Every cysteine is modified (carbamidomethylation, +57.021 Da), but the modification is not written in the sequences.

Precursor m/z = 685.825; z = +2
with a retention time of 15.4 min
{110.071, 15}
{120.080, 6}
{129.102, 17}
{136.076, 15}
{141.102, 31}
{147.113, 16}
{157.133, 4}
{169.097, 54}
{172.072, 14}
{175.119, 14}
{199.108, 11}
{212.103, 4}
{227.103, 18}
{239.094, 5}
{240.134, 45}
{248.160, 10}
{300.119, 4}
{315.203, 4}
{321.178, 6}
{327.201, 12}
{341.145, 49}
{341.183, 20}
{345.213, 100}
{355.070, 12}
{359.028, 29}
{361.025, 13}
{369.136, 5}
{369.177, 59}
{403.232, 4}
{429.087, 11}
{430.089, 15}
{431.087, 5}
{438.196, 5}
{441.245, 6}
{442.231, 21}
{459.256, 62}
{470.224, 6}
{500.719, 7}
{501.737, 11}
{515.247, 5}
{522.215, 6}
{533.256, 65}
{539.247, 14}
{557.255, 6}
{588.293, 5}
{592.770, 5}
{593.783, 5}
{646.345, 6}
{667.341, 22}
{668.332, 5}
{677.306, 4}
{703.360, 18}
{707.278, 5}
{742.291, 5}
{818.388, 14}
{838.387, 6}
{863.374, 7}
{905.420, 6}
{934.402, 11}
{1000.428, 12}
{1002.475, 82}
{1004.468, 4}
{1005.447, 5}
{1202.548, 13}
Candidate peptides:
- PAAEPSN(+0.98)GIPDSSK (confidence 0.99)
Bonds covered: 10 of 13; From protein: Spermatogenesis-associated serine-rich protein 2 (SPATS2, Q86XZ4); Protein positions: 98-111; Organism: Homo sapiens; Precursor neutral mass: 1369.635 Da; Order taken from the database: P1-A2, P10-D11
Fragment matches: 129.10 y_1-H2O, 141.10 a_2, 147.11 y_1, 169.10 b_2, 199.11 internal-EP-CO, 227.10 internal-EP, 240.13 b_3, 300.12 internal-PSN(+0.98), 321.18 y_3, 341.18 a_4, 369.18 b_4, 470.22 internal-PSN(+0.98)GI, 501.74 y_10++, 515.25 y_5-H2O, 533.26 y_5, 557.26 y_11-H2O++, 592.77 y_12-H2O++, 646.35 y_6, 677.31 prec-NH3++, 703.36 y_7, 818.39 y_8, 838.39 b_9, 905.42 y_9, 1002.48 y_10, 1202.55 y_12

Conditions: Derived from Homo sapiens. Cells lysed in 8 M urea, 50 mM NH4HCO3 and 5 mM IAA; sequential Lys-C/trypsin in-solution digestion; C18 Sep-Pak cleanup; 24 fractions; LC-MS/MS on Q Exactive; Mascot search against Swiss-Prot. Sample details: run type: fraction series; strain: Hep3B; material: cells; health: hepatocellular carcinoma; method: Q Exactive, data-dependent LC-MS/MS; fraction: fraction 15. Ion dissociation was performed by HCD.